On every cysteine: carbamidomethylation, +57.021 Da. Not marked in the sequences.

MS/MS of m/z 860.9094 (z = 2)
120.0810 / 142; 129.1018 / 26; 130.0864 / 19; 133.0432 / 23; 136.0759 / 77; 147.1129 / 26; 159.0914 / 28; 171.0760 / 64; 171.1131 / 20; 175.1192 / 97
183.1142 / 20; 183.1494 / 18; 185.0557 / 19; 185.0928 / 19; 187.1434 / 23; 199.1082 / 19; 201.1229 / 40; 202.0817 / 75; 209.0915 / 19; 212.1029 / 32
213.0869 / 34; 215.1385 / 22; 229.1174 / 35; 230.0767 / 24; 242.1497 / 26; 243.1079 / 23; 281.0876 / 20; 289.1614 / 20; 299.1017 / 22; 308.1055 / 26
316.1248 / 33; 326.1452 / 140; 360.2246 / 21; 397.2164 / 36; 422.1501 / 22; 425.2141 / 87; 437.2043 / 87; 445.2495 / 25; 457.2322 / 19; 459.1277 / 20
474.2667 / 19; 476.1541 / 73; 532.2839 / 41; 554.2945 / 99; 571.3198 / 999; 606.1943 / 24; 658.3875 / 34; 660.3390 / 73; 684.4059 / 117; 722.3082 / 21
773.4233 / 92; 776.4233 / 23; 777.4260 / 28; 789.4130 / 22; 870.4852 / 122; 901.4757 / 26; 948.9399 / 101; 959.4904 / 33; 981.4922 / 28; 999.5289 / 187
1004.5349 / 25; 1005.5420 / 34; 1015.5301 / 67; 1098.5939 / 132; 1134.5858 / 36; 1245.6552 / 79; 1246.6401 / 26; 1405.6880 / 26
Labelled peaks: 147.1129 [y1 +K] | 360.2246 [y3 +NV] | 474.2667 [y4 +N] | 571.3198 [y5 +P] | 684.4059 [y6 +I] | 870.4852 [y7 +W] | 999.5289 [y8 +E] | 1098.5939 [y9 +V] | 1245.6552 [y10 +F] | 1405.6880 [y11 +C] | 202.0817 [b2 +NS] | 316.1248 [b3 +N] | 476.1541 [b4 +C] | 129.1018 [y1-H2O] | 130.0864 [y1-NH3] | 554.2945 [y5-NH3] | 185.0557 [b2-NH3] | 299.1017 [b3-NH3] | 459.1277 [b4-NH3] | 606.1943 [b5-NH3] | 201.1229 [int(VE-CO)] | 212.1029 [int(PN)] | 229.1174 [int(VE)] | 308.1055 [int(CF)] | 326.1452 [int(PNN)] | 422.1501 [int(NCF)] | 425.2141 [int(PNNV)] | 120.0810 [immonium F] | 133.0432 [immonium C(cam)] | 159.0914 [immonium W]
Call: NSNCFVEWIPNNVK [99%]
Mods: only the fixed ones
Theoretical neutral mass: 1719.8039 Da
Protein: Tubulin beta-1 chain (Tubb1, A2AQ07)
Neutral mass: 1719.804 Da
Order not shown by the fragments: N1-S2, N12-V13

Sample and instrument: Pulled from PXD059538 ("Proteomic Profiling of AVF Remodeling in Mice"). Sample organism: Mus musculus. Sample details: material: inferior vena cava tissue; time: postoperative day 7. Digested with trypsin. The measurements were made on Q Exactive HF.